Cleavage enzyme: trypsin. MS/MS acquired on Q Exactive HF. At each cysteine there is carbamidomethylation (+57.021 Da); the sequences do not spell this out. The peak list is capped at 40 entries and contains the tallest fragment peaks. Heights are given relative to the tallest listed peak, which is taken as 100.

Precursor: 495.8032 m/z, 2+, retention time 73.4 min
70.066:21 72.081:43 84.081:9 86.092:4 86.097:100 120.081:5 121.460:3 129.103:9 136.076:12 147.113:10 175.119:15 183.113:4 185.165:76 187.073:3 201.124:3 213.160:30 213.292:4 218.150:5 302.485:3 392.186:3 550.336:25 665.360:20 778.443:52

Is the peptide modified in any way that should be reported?
None.

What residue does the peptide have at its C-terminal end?
R = arginine.

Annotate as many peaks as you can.
V immonium (72.081); L/I immonium (86.097); Y immonium (136.076); y1 (175.119); a2 (185.165); b2 (213.160); y4 (550.336); y5 (665.360); y6 (778.443)

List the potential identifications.
1. VILDYVLR, probability 99%

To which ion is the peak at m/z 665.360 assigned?
The ion y5 accounts for m/z 665.360: the last 5 residues (DYVLR), charge 1+.

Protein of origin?
ABC transporter permease (F6W70_17155, A0AAD3WZZ1, Microbacterium maritypicum), residues 265 to 272 (other genes whose proteins hold it: 2).

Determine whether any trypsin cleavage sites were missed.
None present.